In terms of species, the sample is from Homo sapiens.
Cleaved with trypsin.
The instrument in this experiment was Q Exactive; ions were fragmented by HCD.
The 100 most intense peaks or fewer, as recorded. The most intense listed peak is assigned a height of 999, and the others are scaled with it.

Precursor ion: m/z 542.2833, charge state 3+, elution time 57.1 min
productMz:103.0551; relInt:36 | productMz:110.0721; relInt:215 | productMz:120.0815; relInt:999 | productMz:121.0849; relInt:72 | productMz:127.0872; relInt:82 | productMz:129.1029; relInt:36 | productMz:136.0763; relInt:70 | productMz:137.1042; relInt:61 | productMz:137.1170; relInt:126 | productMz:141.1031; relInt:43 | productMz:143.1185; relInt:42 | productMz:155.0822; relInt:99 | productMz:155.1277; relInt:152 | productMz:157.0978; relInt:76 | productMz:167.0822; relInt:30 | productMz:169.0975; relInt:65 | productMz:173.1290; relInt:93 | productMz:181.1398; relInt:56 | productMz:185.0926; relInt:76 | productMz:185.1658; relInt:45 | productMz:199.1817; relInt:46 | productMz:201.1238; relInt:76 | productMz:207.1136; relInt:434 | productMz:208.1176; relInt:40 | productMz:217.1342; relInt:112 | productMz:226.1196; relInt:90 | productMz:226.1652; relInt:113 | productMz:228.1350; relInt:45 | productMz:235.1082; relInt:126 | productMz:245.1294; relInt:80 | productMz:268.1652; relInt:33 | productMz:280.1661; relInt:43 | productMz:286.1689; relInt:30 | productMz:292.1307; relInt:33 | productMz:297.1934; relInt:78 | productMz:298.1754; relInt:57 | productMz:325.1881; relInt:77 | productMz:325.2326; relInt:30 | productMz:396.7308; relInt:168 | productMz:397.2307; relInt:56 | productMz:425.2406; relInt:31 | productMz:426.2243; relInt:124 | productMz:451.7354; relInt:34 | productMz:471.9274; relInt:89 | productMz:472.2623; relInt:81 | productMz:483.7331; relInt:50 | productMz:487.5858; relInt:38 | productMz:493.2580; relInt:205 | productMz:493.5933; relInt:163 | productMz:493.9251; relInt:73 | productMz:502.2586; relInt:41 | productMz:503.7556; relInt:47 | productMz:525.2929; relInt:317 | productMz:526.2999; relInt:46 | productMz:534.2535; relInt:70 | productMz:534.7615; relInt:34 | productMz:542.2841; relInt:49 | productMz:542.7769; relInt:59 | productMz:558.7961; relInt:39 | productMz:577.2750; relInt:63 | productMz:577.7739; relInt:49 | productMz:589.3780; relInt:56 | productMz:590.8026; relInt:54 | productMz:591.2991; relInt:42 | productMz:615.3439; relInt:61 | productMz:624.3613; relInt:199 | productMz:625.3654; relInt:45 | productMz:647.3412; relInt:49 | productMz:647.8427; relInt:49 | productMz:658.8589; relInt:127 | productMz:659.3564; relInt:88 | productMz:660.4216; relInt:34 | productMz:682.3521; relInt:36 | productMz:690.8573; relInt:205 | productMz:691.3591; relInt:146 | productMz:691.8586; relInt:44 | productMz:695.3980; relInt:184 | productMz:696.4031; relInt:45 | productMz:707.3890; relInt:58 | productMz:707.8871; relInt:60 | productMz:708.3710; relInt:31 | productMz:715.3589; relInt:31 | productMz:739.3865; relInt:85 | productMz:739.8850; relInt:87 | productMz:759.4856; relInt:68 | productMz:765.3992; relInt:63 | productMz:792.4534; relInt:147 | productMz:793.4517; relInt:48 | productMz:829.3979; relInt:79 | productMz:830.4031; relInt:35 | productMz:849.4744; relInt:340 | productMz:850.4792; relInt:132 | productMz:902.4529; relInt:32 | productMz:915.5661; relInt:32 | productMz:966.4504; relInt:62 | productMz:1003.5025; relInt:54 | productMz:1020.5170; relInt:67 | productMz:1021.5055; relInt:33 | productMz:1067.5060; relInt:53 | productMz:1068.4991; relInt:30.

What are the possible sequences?
FPSLLTHNENM[Oxidation]VAK[Label:13C(6)15N(2)]
Conf.: 99%
Runners-up: nothing close

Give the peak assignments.
155.1277 (y1), 226.1652 (y2), 325.2326 (y3), 715.3589 (y6), 829.3979 (y7), 966.4504 (y8), 483.7331 (y8++), 1067.5060 (y9), 534.2535 (y9++), 590.8026 (y10++), 647.3412 (y11++), 690.8573 (y12++), 739.3865 (y13++), 493.2580 (y13+++), 245.1294 (b2), 137.1170 (y1-H2O), 765.3992 (y7-CH4SO), 451.7354 (y8-CH4SO++), 1003.5025 (y9-CH4SO), 502.2586 (y9-CH4SO++), 558.7961 (y10-CH4SO++), 615.3439 (y11-CH4SO++), 658.8589 (y12-CH4SO++), 682.3521 (y12-NH3++), 707.3890 (y13-CH4SO++), 1021.5055 (b9-H2O), 217.1342 (a2), 542.2841 (precursor+++), 280.1661 (internal-PSL-H2O), 298.1754 (internal-PSL), 110.0721 (imm(H)), 120.0815 (imm(F)), 121.0849 (imm(F) 13C), 493.5933 (y13+++ 13C), 493.9251 (y13+++ 13C2), 591.2991 (y10++ 13C), 647.8427 (y11++ 13C), 659.3564 (y12-CH4SO++ 13C), 691.3591 (y12++ 13C), 691.8586 (y12++ 13C2), 707.8871 (y13-CH4SO++ 13C), 739.8850 (y13++ 13C), 830.4031 (y7 13C)